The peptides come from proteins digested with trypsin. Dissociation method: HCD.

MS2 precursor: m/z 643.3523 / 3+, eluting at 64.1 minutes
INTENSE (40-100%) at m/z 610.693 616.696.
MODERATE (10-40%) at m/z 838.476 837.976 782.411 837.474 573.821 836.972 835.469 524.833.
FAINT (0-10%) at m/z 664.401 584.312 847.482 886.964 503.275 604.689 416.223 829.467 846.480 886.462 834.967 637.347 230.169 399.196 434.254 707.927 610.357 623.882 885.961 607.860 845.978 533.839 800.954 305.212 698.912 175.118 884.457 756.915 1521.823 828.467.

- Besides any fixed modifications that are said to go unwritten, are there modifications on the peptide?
  Yes, list a TMTpro tag on the N-terminus, phosphorylation on S2 and a TMTpro tag on K4.

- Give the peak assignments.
  175.118 = y1+, 416.223 = y4+, 584.312 = y6+, 782.411 = y8+, 607.860 = y9++, 664.401 = y10++, 434.254 = b1+, 573.821 = b4++, 756.915 = b8++, 399.196 = y4-NH3+, 698.912 = y11-H3PO4++, 503.275 = b2-H3PO4+, 524.833 = b4-H3PO4++, 623.882 = b6-H3PO4++, 707.927 = b8-H3PO4++, 610.693 = p-H3PO4+++, 637.347 = p-H2O+++, 305.212 = tag ion

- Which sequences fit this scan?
  [+304.2071]-ES[+79.9663]LK[+304.2071]PTPAPGSR
ID confidence: high, 99%

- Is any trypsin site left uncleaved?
  The peptide contains none.